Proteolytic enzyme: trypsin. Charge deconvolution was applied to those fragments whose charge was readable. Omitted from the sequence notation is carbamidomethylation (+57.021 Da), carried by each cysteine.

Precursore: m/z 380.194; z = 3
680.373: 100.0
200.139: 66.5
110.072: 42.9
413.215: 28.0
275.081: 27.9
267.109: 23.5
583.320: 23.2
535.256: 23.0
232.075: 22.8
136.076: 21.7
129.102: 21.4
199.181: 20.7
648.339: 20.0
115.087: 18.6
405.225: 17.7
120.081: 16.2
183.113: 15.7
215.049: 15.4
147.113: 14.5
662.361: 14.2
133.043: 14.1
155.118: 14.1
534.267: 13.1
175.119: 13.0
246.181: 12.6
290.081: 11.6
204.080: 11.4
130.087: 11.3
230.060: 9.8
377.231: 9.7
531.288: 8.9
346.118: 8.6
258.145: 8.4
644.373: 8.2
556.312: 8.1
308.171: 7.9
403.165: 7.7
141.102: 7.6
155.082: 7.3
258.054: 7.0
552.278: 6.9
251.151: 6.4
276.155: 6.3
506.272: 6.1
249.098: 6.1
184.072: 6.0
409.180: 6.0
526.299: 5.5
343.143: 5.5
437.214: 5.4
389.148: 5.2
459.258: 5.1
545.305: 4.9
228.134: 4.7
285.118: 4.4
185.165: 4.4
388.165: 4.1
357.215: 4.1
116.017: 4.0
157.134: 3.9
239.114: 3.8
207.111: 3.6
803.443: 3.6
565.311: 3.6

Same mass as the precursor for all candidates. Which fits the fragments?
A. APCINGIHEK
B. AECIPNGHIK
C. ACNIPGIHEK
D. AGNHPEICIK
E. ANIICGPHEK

C, which is ACNIPGIHEK.

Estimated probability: 0.99
Ion assignments: H immonium at 110.072, y1-18 at 129.102, y1-17 at 130.087, C(cam) immonium at 133.043, y1 at 147.113, a2 at 204.080, y3^2+ at 207.111, b2 at 232.075, y2-18 at 258.145, y2 at 276.155, internal GIH at 308.171, b3 at 346.118, internal CNI at 388.165, internal PGIH at 405.225, y3 at 413.215, internal GIHE at 437.214, y4 at 526.299, y9^2+ at 534.267, y5-18 at 565.311, y5 at 583.320, y6-18 at 662.361, y6 at 680.373